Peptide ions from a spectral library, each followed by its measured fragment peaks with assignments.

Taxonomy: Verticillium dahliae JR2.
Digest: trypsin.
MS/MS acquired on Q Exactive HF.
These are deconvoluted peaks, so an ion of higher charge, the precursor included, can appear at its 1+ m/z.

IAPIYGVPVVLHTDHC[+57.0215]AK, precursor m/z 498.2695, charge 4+
picco 147.113: 8 = y1
picco 157.133: 11 = a2
picco 159.091: 2
picco 169.097: 3 = int. AP
picco 169.134: 40 = int. VP-CO
picco 175.119: 3
picco 183.149: 43 = int. PI-CO
picco 185.128: 9 = b2
picco 185.164: 2
picco 197.128: 41 = int. VP
picco 201.123: 3 = y2-NH3
picco 204.134: 2
picco 211.145: 16 = int. PI
picco 215.139: 2
picco 218.151: 6 = y2
picco 221.092: 3 = int. YG
picco 223.645: 3
picco 228.170: 2
picco 251.150: 3 = int. LH
picco 268.166: 2
picco 282.180: 9 = b3
picco 296.197: 35 = int. VPV
picco 298.098: 2 = int. HC[+57.0215]
picco 334.175: 8 = int. IYG
picco 354.139: 3 = int. HTD
picco 366.161: 4 = y6++
picco 374.208: 11 = int. PIY
picco 378.178: 10 = y3
picco 395.266: 4 = b4
picco 403.231: 3
picco 405.212: 2
picco 409.281: 3 = int. PVVL
picco 425.686: 12 = y7-H2O++
picco 431.229: 25 = int. PIYG
picco 467.226: 2 = int. LHTD
picco 470.326: 3
picco 474.269: 2
picco 502.269: 7
picco 515.242: 25 = y4
picco 518.345: 3
picco 530.293: 10 = int. PIYGV
picco 531.759: 3 = y9-H2O++
picco 544.310: 6
picco 546.345: 3
picco 550.266: 2
picco 575.330: 6
picco 587.354: 18 = a6
picco 615.350: 30 = b6
picco 629.821: 10 = y11-H2O++
picco 630.264: 6 = y5
picco 667.374: 2
picco 731.312: 28 = y6
picco 762.420: 2
picco 798.406: 3 = y14++
picco 868.372: 56 = y7
picco 981.454: 33 = y8
picco 1080.515: 9
picco 1080.524: 31 = y9
picco 1130.549: 4
picco 1179.588: 25 = y10
picco 1258.639: 9 = y11-H2O
picco 1276.625: 2
picco 1276.648: 100 = y11
picco 1580.460: 3
Confidence: 0.99

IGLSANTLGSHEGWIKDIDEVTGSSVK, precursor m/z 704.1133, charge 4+
picco 201.124: 100
picco 216.097: 2
picco 229.118: 53
picco 233.165: 5
picco 240.134: 6 = int. GLS-H2O
picco 243.133: 3
picco 249.124: 5
picco 257.162: 2
picco 258.145: 12 = int. GLS
picco 261.160: 2
picco 262.139: 2
picco 275.170: 7
picco 277.118: 7
picco 311.171: 7
picco 330.165: 2 = int. EVT
picco 353.218: 2 = b4-H2O
picco 356.158: 5
picco 358.161: 51 = int. IDE
picco 372.191: 6
picco 374.168: 3 = int. SANT
picco 376.183: 2
picco 388.256: 5
picco 390.201: 5
picco 407.267: 2
picco 469.241: 2
picco 477.262: 6 = y5
picco 487.253: 25
picco 503.279: 5
picco 505.229: 18
picco 578.314: 13 = y6
picco 600.329: 2
picco 617.326: 11
picco 618.315: 9
picco 639.333: 6 = y12++
picco 677.382: 5 = y7
picco 689.348: 10
picco 718.374: 36
picco 771.388: 10
picco 788.412: 3 = y8-H2O
picco 789.411: 77 = y8-NH3
picco 806.424: 7 = y8
picco 807.412: 2
picco 902.495: 44
picco 921.448: 18 = y9
picco 993.986: 2 = y18++
picco 1034.533: 5 = y10
picco 1049.564: 41
picco 1051.558: 2 = b11
picco 1149.557: 18 = y11
picco 1178.601: 16
picco 1226.628: 8
picco 1227.605: 3
picco 1253.595: 2
picco 1277.641: 7 = y12
picco 1390.735: 2 = y13
picco 1396.689: 6
picco 1581.796: 8
picco 1882.937: 16 = y17-NH3
picco 1899.927: 6 = y17
picco 2043.999: 34 = y19
picco 2157.063: 14 = y20
picco 2257.111: 7
picco 2372.155: 9 = y22
picco 2529.225: 3
Confidence: 0.98

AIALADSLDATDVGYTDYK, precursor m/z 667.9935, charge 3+
picco 147.113: 8 = y1
picco 157.134: 69 = a2
picco 159.077: 5 = int. AD-CO
picco 173.129: 4 = int. SL-CO
picco 175.119: 4
picco 183.149: 3
picco 185.129: 51 = b2
picco 187.072: 6 = int. AD
picco 187.108: 8
picco 193.098: 6 = int. GY-CO
picco 201.124: 4 = int. SL
picco 211.144: 4
picco 217.082: 9 = int. TD
picco 221.093: 5 = int. GY
picco 229.119: 4 = int. LD
picco 233.165: 10
picco 237.124: 3
picco 256.166: 52 = b3
picco 270.109: 5 = int. DAT-H2O
picco 274.102: 7 = int. ADS
picco 288.120: 4 = int. DAT
picco 298.140: 5 = int. DSL-H2O
picco 300.155: 7 = int. LAD
picco 310.176: 45 = y2
picco 316.150: 8 = int. DSL
picco 327.203: 13
picco 341.182: 4
picco 341.255: 5 = a4
picco 369.177: 7
picco 369.250: 10 = b4
picco 371.195: 7 = int. ALAD
picco 380.145: 5 = int. YTD
picco 387.188: 8 = int. LADS
picco 419.158: 5
picco 425.204: 14 = y3
picco 431.176: 5 = int. DSLD
picco 437.167: 8 = int. GYTD
picco 440.211: 4
picco 440.285: 7 = b5
picco 458.227: 5
picco 502.216: 9
picco 526.250: 23 = y4
picco 536.236: 4
picco 555.314: 4 = b6
picco 571.307: 5
picco 600.228: 4
picco 615.295: 4
picco 624.335: 7 = b7-H2O
picco 642.343: 7 = b7
picco 686.331: 7
picco 689.315: 17 = y5
picco 728.329: 4 = y6-H2O
picco 746.336: 100 = y6
picco 757.373: 4
picco 845.404: 34 = y7
picco 870.461: 8 = b9
picco 946.475: 5
picco 960.429: 28 = y8
picco 1061.475: 15 = y9
picco 1075.531: 10
picco 1114.519: 9
picco 1132.521: 9 = y10
picco 1229.535: 8 = y11-H2O
picco 1247.541: 15 = y11
Confidence: 0.99